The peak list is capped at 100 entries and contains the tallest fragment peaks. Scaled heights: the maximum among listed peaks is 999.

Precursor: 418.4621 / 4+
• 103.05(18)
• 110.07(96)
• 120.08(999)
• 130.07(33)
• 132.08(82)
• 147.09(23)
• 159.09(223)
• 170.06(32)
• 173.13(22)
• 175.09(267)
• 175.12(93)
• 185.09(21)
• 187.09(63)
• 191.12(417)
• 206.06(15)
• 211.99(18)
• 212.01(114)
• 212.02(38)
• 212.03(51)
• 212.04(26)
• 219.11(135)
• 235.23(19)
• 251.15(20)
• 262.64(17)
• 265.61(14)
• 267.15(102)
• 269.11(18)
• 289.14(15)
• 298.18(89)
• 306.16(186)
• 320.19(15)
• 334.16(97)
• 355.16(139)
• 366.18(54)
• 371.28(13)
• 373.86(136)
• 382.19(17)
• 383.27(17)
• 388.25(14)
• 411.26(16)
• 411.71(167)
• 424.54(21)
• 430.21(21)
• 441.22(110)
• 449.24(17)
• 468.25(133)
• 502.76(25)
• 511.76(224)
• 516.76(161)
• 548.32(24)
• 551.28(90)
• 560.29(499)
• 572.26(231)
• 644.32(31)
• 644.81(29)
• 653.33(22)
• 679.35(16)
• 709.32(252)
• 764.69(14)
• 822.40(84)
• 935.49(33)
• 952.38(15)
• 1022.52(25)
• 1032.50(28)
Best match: AFFWPSLLHMHER - 99%
Formula: C80H111N21O17S | Monoisotopic mass: 1669.8188 Da | Mass error: +0.3 ppm | Bonds covered: 10 of 12 | Residues the ladder does not order: A1-F2, H11-E12
Labelled peaks: 120.08 immonium F | 560.29 y9++ | 191.12 a2 | 709.32 y5 | 572.26 y4 | 511.76 y8++ | 159.09 immonium W | 306.16 internal FW-CO | 411.71 y6++ | 355.16 y5++ | 373.86 y9+++ | 219.11 b2 | 468.25 y7++ | 441.22 y3 | 334.16 internal FW | 110.07 immonium H | 175.12 y1 | 551.28 y9-H2O++ | 298.18 internal PSL | 822.40 y6 | 366.18 b3 | 935.49 y7 | 644.32 y10-H2O++ | 644.81 y10-NH3++ | 502.76 y8-H2O++ | 1022.52 y8 | 548.32 internal PSLLH | 653.33 y10++ | 185.09 internal PS | 251.15 internal LH | 269.11 internal HM | 382.19 internal LHM | 411.26 internal PSLL

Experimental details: Organism of origin: Homo sapiens. Recorded for this sample: strain: U2OS; material: cells; method: Q Exactive HF; fraction: F6. Digest: trypsin. The spectra were recorded with HCD fragmentation.